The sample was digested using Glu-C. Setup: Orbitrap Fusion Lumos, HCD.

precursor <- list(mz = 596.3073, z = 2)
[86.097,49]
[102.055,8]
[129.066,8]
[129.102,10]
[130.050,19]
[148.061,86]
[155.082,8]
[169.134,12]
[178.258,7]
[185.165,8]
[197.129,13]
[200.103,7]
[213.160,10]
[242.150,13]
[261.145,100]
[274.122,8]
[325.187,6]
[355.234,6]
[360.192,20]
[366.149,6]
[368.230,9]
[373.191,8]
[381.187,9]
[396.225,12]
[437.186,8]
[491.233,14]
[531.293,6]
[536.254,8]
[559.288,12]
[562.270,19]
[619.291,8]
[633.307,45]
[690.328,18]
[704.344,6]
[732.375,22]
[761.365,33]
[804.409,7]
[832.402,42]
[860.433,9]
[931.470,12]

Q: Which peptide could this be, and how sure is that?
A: AGAPVYMAAVLE
Estimated confidence: 0.99

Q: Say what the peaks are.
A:
148.06  y1
261.15  y2
129.07  b2
200.10  b3
396.23  b5
559.29  b6
690.33  b7
761.37  b8
832.40  b9
931.47  b10
130.05  y1-H2O
368.23  a5
531.29  a6
804.41  a9
169.13  internal-PV-CO
185.17  internal-VL-CO
197.13  internal-PV
213.16  internal-VL
242.15  internal-AAV
274.12  internal-MAA
325.19  internal-GAPV
355.23  internal-AAVL
360.19  internal-PVY
366.15  internal-YMA
373.19  internal-MAAV
437.19  internal-YMAA
491.23  internal-PVYM
562.27  internal-PVYMA
633.31  internal-PVYMAA
86.10  immonium L/I
102.06  immonium E

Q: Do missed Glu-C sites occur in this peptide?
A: No site was missed.